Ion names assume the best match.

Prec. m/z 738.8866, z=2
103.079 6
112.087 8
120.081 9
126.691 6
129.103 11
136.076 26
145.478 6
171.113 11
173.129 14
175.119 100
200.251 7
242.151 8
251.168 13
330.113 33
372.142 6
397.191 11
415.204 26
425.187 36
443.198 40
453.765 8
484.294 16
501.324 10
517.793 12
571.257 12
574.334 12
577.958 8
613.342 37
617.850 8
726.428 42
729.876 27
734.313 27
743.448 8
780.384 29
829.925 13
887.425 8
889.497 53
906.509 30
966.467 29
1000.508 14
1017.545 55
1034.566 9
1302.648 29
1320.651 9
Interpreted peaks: 175.12: y1 +R, 501.32: y4 +AVR, 743.45: y6 +LE, 906.51: y7 +Y, 453.77: y7++, 1034.57: y8 +Q, 517.79: y8++, 574.33: y9++ +I, 617.85: y10++ +S, 330.11: b3 +C(+39.99)VS, 443.20: b4 +I, 571.26: b5 +Q, 734.31: b6 +Y, 1302.65: b11, 484.29: y4-NH3, 613.34: y5-NH3, 726.43: y6-NH3, 889.50: y7-NH3, 1017.55: y8-NH3, 425.19: b4-H2O, 415.20: a4, 729.88: precursor-H2O++, 171.11: int AV, 242.15: int IQ, 112.09: imm(R-NH3), 136.08: imm(Y)
What it could be:
* C(+39.99)VSIQYLEAVRR (prob. 75%)
* none of these (prob. 25%)

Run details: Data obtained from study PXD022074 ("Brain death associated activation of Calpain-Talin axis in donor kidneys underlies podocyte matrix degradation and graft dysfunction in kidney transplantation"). Organism: Homo sapiens. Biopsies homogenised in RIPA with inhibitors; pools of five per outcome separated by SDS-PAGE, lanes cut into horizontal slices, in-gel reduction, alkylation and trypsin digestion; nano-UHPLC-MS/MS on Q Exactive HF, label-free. Protease for the digest: trypsin. Spectrometer: Q Exactive HF.